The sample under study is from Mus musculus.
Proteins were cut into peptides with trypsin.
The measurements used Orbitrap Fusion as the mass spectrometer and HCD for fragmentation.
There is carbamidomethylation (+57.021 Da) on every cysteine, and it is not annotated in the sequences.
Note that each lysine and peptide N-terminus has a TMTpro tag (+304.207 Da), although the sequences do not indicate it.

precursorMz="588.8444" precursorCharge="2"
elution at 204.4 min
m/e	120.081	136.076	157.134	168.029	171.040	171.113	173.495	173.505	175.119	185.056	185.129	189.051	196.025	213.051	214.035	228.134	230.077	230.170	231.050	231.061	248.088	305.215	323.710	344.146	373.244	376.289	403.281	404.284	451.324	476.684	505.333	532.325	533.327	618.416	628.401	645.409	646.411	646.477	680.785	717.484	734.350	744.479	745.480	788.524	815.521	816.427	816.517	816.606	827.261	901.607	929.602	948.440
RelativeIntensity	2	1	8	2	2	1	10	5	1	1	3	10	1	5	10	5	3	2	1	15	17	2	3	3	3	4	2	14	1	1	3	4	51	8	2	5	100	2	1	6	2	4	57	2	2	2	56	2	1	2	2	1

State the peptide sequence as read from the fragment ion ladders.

Precursor neutral mass is 1175.674 Da (m/z 588.8444, charge state 2+).

The b series is read from the N-terminus and starts from a proton (1.007):
b1 404.284: +403.277 = V with the terminal +304.21
b2 533.327: +129.043 = E
b3 646.411: +113.084 = L/I
b4 745.480: +99.069 = V
b5 816.517: +71.037 = A
b6 929.602: +113.085 = L/I
Last b ion to MH+ minus water: 229.07 = maybe D + N; order not shown

Putting the steps together: VELVAL{229.07}. This is not a full sequence. Any L could be I.

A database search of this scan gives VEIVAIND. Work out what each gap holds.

Gap 229.07 -> ND (229.070)
The peptide's calculated mass is 1175.672 Da.

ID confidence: 0.99
Fragment annotation: 646.41 (b3) | 745.48 (b4) | 816.52 (b5) | 533.33 (b2) | 248.09 (y2) | 231.06 (y2-NH3) | 404.28 (b1) | 618.42 (a3) | 157.13 (int(AI-CO)) | 717.48 (a4) | 228.13 (int(IN)) | 376.29 (a1) | 185.13 (int(AI)) | 230.08 (y2-H2O) | 505.33 (a2) | 344.15 (y3-NH3) | 305.22 (whole tag) | 929.60 (b6) | 901.61 (a6) | 628.40 (b3-H2O) | 788.52 (a5) | 171.11 (int(VA))